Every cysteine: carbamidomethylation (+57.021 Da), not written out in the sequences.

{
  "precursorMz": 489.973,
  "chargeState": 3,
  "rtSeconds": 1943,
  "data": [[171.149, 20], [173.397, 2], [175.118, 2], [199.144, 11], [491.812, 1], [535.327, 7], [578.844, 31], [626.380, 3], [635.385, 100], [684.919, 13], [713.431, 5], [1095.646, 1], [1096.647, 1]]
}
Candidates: {"VVLSSLRPSALVAR": "very strong, 99%"}
Modified residues: none
Calculated mass: 1466.8933 Da
Matched intensity: 98%
Bond coverage: 7 of 13
Protein match: Uncharacterized protein (FEAC_02340, A0A0D8FYU1)
Position in protein: 6-19
Taxon: Ferrimicrobium acidiphilum
Measured neutral mass: 1466.897 Da
Fragment assignments: a2 = 171.149; y1 = 175.118; b2 = 199.144; y9++ = 491.812; y10++ = 535.327; y11++ = 578.844; y12-H2O++ = 626.380; y12++ = 635.385; y13++ = 684.919; y7 = 713.431

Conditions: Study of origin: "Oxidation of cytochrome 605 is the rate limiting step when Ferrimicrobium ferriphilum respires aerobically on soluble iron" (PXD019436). Origin (species): Ferrimicrobium acidiphilum DSM 19497. Conditions of this sample: run type: fraction series; strain: DSM 19497; material: cells; fraction: basic reverse phase fraction 04. Proteins were proteolysed with trypsin. Note that the data were acquired on Orbitrap Fusion with HCD fragmentation.